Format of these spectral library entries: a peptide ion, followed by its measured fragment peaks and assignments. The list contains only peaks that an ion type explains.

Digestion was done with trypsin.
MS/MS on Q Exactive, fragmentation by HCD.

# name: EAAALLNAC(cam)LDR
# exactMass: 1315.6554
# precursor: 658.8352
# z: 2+
ProductMz       Relative (%)    annotation
-----------------------------------------------
102.055         6               a1
173.092         16              a2
175.119         32              y1
183.077         9               b2-H2O
201.087         28              b2
254.113         28              b3-H2O
256.165         8               int. AAL
272.124         34              b3
325.150         47              b4-H2O
343.161         25              b4
428.251         10              a5
438.234         15              b5-H2O
456.245         14              b5
563.260         20              y4
634.297         24              y5
731.313         6               y6-NH3
748.339         92              y6
861.423         100             y7
974.508         50              y8
1045.544        26              y9
1116.586        14              y10
1169.601        8               y11-H2O
//
Posterior probability: 99%